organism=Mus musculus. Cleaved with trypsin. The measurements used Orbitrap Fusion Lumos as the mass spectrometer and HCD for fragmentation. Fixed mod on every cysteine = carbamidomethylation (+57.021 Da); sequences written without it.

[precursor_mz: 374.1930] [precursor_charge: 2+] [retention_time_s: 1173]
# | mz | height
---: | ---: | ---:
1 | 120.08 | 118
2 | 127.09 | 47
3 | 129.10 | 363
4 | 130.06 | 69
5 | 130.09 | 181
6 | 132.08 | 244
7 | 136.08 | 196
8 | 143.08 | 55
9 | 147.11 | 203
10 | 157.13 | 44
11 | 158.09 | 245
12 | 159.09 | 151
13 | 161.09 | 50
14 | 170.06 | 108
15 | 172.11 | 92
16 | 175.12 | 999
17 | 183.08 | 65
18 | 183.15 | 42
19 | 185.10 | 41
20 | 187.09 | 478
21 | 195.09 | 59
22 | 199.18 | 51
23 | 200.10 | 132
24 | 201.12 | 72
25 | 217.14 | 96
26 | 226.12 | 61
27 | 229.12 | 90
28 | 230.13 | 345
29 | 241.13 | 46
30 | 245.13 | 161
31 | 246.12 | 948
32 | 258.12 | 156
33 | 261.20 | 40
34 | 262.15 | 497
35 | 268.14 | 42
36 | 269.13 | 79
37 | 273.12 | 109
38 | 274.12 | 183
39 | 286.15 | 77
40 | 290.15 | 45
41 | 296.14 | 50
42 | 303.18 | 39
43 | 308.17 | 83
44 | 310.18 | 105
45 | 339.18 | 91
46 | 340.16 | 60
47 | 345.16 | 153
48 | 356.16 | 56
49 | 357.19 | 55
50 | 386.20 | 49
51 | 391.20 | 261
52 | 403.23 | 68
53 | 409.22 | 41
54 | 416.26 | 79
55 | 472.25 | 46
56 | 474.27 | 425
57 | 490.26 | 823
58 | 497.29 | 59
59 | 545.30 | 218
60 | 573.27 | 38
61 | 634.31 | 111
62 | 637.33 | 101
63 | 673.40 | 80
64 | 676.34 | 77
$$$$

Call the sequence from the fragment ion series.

Precursor (2+) at m/z 374.1930: neutral mass 746.371 Da.

y series read C-terminus first; origin at water plus a proton (19.018):
y1 175.12: +156.10 = R
y2 290.15: +115.03 = D
y4 474.27: +184.12 = a gap (could be A + L/I, in either order)
y5 545.30: +71.03 = A
y6 676.34: +131.04 = M
MH+ exceeds the last y ion by 71.04, corresponding to A

b series, N-terminal end first, starting from the mass of a proton (1.007):
b? 274.12: +273.11 = a gap (could be C(+57.02) + L/I, or S + W, in either order)
b? 573.27: +299.15 = a gap (could be L/I + W, in either order)
Delta mass, final b ion to full peptide (MH+ minus water): 156.10 = R

Putting the steps together: AMA[184.12 Da]DR. This is not a full sequence.

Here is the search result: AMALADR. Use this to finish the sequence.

Gap 184.12 -> LA (184.121)
The whole peptide comes to 746.375 Da, against 746.371 measured.

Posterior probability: 95%
Annotation:
- 175.12: y1
- 246.12: a3
- 474.27: y4
- 158.09: y1-NH3
- 545.30: y5
- 274.12: b3
- 273.12: y2-NH3
- 229.12: y4-NH3 2+
- 676.34: y6
- 290.15: y2
- 573.27: b6